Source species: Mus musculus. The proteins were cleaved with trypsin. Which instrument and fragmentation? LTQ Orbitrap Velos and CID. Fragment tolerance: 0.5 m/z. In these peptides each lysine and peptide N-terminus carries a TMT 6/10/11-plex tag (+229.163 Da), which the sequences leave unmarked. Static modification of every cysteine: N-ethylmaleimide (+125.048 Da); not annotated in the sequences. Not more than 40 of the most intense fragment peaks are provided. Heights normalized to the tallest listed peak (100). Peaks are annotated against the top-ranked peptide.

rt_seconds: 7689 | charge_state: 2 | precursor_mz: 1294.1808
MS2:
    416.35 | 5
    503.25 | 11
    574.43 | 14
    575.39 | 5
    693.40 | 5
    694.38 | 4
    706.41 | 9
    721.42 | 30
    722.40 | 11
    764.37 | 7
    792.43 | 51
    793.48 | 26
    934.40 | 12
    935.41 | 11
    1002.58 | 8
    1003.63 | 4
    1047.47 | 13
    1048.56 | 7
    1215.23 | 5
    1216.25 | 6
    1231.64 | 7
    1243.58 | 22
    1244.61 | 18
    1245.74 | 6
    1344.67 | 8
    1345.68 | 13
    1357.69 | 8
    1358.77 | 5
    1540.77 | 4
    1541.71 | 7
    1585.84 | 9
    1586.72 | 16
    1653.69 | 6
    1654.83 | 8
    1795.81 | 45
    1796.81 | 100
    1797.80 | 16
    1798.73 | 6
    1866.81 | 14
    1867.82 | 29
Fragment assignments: 706.41 y4; 934.40 y5 +C; 1047.47 y6 +L; 1243.58 y8 +PV; 1357.69 y9 +N; 1585.84 y10 +C; 1795.81 y12 +PI; 1866.81 y13 +A; 503.25 b3 +SVS; 574.43 b4 +A; 721.42 b5 +F; 792.43 b6 +A; 1002.58 b8 +PI; 1344.67 b10 +CN; 1540.77 b12 +PV; 693.40 a5; 764.37 a6; 575.39 b4 M+1; 722.40 b5 M+1; 1003.63 b8 M+1; 1048.56 y6 M+1; 1244.61 y8 M+1; 1358.77 y9 M+1
Proposed peptide: SVSAFAPICNPVLCSWGK
Conf.: 99%
Other possibilities: n/a
Elemental formula: C113[13C]8H185N25[15N]2O31S2
Mass error: +3.5 ppm
Bond coverage: 10 of 17
Protein match: S-formylglutathione hydrolase (Esd, Q9R0P3)
Residues: 168-185
Species: Mus musculus
Observed mass: 2586.347 Da